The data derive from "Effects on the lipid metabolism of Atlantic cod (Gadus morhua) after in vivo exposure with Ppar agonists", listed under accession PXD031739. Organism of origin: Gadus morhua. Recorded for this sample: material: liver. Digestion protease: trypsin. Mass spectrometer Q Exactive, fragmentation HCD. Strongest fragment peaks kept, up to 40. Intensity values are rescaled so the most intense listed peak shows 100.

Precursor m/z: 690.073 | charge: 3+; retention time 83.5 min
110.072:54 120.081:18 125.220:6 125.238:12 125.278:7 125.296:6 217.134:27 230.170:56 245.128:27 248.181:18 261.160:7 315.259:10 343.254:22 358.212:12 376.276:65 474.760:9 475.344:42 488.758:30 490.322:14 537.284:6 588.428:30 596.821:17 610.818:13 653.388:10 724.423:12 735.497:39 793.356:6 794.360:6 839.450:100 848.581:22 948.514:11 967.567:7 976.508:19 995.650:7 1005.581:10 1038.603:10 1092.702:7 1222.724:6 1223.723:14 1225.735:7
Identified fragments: y1 +K[TMT6plex] 376.28, y2 +V 475.34, y3 +L 588.43, y4 +F 735.50, y5 +L 848.58, y6 +F 995.65, y7 +P 1092.70, b1 +[TMT6plex]-L 343.25, b2 +F 490.32, b3 +Y 653.39, b4 +A 724.42, b5 +D 839.45, b6 +H 976.51, b6^2+ 488.76, b7^2+ +P 537.28, b8^2+ +F 610.82, a1 315.26, a6 948.51, PF-CO internal 217.13, PF internal 245.13, FL internal 261.16, PFL internal 358.21, imm(H) 110.07, imm(F) 120.08, intact tag 230.17
Proposed peptide: [TMT6plex]-LFYADHPFLFLVK[TMT6plex]
How sure: almost certain, 99%
Mods: a TMT 6/10/11-plex tag on the N-terminus and a TMT 6/10/11-plex tag on K13
Bond coverage: 12 of 12
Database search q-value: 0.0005
From protein: Serpin H1 (serpinh1a, A0A8C4Z6J0)
Organism: Gadus morhua
Order taken from the database: none